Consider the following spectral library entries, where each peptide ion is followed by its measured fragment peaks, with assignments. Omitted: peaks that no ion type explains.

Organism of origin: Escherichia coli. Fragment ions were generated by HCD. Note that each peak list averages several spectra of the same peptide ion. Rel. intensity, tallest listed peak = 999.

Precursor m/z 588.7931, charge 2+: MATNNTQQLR
BEGIN PEAKS
• [175.088,613] (a2)
• [175.117,494] (y1)
• [203.082,510] (b2)
• [288.201,252] (y2)
• [304.129,127] (b3)
• [416.257,315] (y3)
• [479.239,132] (y8-17^2)
• [514.264,185] (y9-18^2)
• [544.316,548] (y4)
• [579.783,122] (precursor-18^2)
• [580.277,233] (precursor-17^2)
• [645.361,590] (y5)
• [759.402,830] (y6)
• [856.425,137] (y7-17)
• [873.442,806] (y7)
• [957.468,230] (y8-17)
• [974.490,999] (y8)
• [1045.523,381] (y9)
END PEAKS
Estimated confidence: very strong, 99%

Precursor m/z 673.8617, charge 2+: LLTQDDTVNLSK
BEGIN PEAKS
• [101.071,147] (immonium Q)
• [129.102,319] (y1-18)
• [130.086,131] (y1-17)
• [147.113,252] (y1)
• [187.144,67] (internal LT-28)
• [197.128,75] (internal LT-18)
• [199.180,999] (a2)
• [200.139,57] (internal NL-28)
• [212.103,88] (internal TQ-18)
• [214.118,72] (internal VN)
• [215.139,99] (internal LT)
• [216.134,55] (y2-18)
• [227.175,480] (b2)
• [228.134,130] (internal NL)
• [230.113,255] (internal TQ)
• [234.145,315] (y2)
• [244.093,65] (internal QD)
• [310.212,33] (b3-18)
• [328.223,67] (b3)
• [332.108,53] (internal DDT)
• [345.140,62] (internal TQD)
• [347.229,115] (y3)
• [444.245,57] (y4-17)
• [461.272,296] (y4)
• [501.248,73] (y9-18^2)
• [560.339,101] (y5)
• [608.314,44] (y11-18^2)
• [661.388,137] (y6)
• [776.411,196] (y7)
• [873.427,32] (y8-18)
• [891.441,448] (y8)
• [1001.489,32] (y9-18)
• [1002.474,143] (y9-17)
• [1019.502,146] (y9)
• [1103.528,37] (y10-17)
• [1120.547,338] (y10)
END PEAKS
Estimated confidence: very strong, 99%

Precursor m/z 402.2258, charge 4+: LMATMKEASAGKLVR
BEGIN PEAKS
• [175.120,963] (y1)
• [217.139,842] (a2)
• [245.134,208] (b2)
• [274.190,373] (y2)
• [286.699,204] (y5^2)
• [322.218,194] (y6^2)
• [365.735,186] (y7^2)
• [387.274,743] (y3)
• [430.915,409] (y12^3)
• [454.594,556] (y13^3)
• [456.770,228] (y9-18^2)
• [465.776,299] (y9^2)
• [498.272,252] (y14^3)
• [515.369,168] (y4)
• [529.823,999] (y10^2)
• [572.392,673] (y5)
• [595.346,522] (y11^2)
• [643.429,349] (y6)
• [645.868,443] (y12^2)
• [681.386,416] (y13^2)
• [730.462,466] (y7)
• [801.501,619] (y8)
• [930.543,769] (y9)
• [1058.641,153] (y10)
END PEAKS
Estimated confidence: very strong, 99%

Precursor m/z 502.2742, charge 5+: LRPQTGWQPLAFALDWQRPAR
BEGIN PEAKS
• [175.120,112] (y1)
• [183.150,287] (internal PL-28)
• [211.145,215] (internal PL)
• [253.167,269] (b2-17)
• [270.193,166] (b2)
• [290.151,54] (internal AFA)
• [318.185,55] (b6-18^2)
• [343.209,114] (y3)
• [407.229,518] (y6^2)
• [420.232,160] (b7^2)
• [464.742,115] (y7^2)
• [475.256,120] (b8-18^2)
• [484.260,258] (b8^2)
• [495.305,69] (b4)
• [521.286,238] (y8^2)
• [532.787,60] (b9^2)
• [556.804,402] (y9^2)
• [610.343,66] (y5-17)
• [630.338,543] (y10^2)
• [653.378,202] (b6)
• [654.373,63] (b6 iso1)
• [665.856,999] (y11^2)
• [722.394,84] (y12^2)
• [770.926,194] (y13^2)
• [796.422,65] (y6-17)
• [839.456,137] (b7)
• [911.447,82] (y7-17)
• [967.515,127] (b8)
END PEAKS
Estimated confidence: very strong, 99%